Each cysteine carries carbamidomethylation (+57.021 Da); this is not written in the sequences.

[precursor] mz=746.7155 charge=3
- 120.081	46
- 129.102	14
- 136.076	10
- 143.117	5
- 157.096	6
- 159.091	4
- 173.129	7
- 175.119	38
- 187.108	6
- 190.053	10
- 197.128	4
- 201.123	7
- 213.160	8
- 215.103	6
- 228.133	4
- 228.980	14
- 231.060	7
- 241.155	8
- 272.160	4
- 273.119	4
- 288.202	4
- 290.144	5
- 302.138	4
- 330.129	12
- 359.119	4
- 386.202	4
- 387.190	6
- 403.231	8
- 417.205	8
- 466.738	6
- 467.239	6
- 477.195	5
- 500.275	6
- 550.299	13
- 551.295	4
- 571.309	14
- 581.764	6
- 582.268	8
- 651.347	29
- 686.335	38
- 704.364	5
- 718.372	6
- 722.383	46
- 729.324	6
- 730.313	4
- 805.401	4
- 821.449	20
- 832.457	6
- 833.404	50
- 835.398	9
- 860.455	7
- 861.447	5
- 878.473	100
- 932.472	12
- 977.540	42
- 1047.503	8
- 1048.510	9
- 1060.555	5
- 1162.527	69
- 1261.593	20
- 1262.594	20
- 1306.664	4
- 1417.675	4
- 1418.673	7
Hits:
- K(me)EDLADFVDDVVGVATFLDR, 0.40
- KE(me)DLADFVDDVVGVATFLDR, 0.40
- KED(me)LADFVDDVVGVATFLDR, 0.10
The doubt is over which residue is modified.
Peak assignments (first sequence):
120.081,immonium F
129.102,int VG-CO
157.096,int VG
175.119,y1
187.108,int VD-CO
215.103,int VD
228.133,int GVA
231.060,int DD
272.160,b2
273.119,y2-NH3
290.144,y2
330.129,int VDD
386.202,y3-NH3
387.190,b3
403.231,y3
417.205,b7^2
466.738,b8^2
467.239,b8^2 iso1
477.195,int DFVD
500.275,b4
550.299,y4
571.309,b5
581.764,b10^2
582.268,b10^2 iso1
651.347,y5
686.335,b6
722.383,y6
821.449,y7
833.404,b7
860.455,y8-H2O
861.447,y8-NH3
878.473,y8
932.472,b8
977.540,y9
1047.503,b9
1048.510,y19^2
1162.527,b10
1261.593,b11
1262.594,b11 iso1
1306.664,y12
1417.675,b13
1418.673,b13 iso1

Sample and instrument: The peptides result from digestion with trypsin. Instrument: Orbitrap Exploris 480; fragmentation: HCD.